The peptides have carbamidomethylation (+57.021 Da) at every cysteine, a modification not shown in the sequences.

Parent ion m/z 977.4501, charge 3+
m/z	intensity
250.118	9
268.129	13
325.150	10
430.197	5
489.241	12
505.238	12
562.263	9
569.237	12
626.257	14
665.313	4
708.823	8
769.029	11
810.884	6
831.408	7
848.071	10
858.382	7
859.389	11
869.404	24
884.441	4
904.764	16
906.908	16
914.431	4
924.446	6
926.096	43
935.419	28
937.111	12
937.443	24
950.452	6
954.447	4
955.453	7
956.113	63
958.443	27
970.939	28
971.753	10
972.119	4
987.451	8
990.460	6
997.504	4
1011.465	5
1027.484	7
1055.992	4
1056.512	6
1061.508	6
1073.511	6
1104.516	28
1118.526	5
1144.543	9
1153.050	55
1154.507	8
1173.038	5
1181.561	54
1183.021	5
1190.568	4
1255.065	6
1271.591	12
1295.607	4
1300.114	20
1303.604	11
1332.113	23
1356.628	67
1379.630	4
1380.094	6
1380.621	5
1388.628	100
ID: GPP[Oxidation]GPM[Oxidation]GPPGLAGPP[Oxidation]GESGREGAP[Oxidation]GAEGSP[Oxidation]GR
Est. probability: 0.55
Other contenders: GPP[Oxidation]GP[Oxidation]MGPPGLAGPP[Oxidation]GESGREGAP[Oxidation]GAEGSP[Oxidation]GR (confidence 0.20)
The site of the modification is ambiguous.
Observed mass: 2929.328 Da
Labelled peaks (best match): 1388.628: y30 2+ | 1356.628: y30-CH4SO 2+ | 956.113: p-CH4SO 3+ | 1153.050: y25 2+ | 1181.561: y26 2+ | 926.096: y30 3+ | 935.419: y20 2+ | 970.939: y21 2+ | 1104.516: y24 2+ | 958.443: y31 3+ | 1332.113: y29 2+ | 1300.114: y29-CH4SO 2+ | 906.908: y19 2+ | 626.257: b7 | 268.129: b3 | 489.241: y5 | 505.238: b6-CH4SO | 1271.591: y28-CH4SO 2+ | 569.237: b6 | 1303.604: y28 2+ | 859.389: y9 | 325.150: b4 | 250.118: b3-H2O | 1144.543: y25-NH3 2+ | 562.263: b7-CH4SO | 708.823: y15 2+ | 987.451: y11 | 858.382: y18 2+ | 1027.484: y22 2+ | 1255.065: y27 2+ | 990.460: b11 | 1061.508: b12 | 430.197: y9 2+ | 1118.526: b13 | 1173.038: y26-NH3 2+ | 997.504: b12-CH4SO | 1055.992: y23 2+ | 665.313: y14 2+ | 1379.630: y30-H2O 2+

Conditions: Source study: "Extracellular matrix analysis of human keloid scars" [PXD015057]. organism=Homo sapiens. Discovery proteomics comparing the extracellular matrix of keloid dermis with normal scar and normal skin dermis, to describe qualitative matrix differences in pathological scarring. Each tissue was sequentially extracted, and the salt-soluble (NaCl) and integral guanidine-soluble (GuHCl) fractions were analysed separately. Sample conditions: material: dermis (de-epithelialized skin); extract: 4 M guanidine hydrochloride (integral ECM fraction). enzyme=trypsin. Measured on Q Exactive.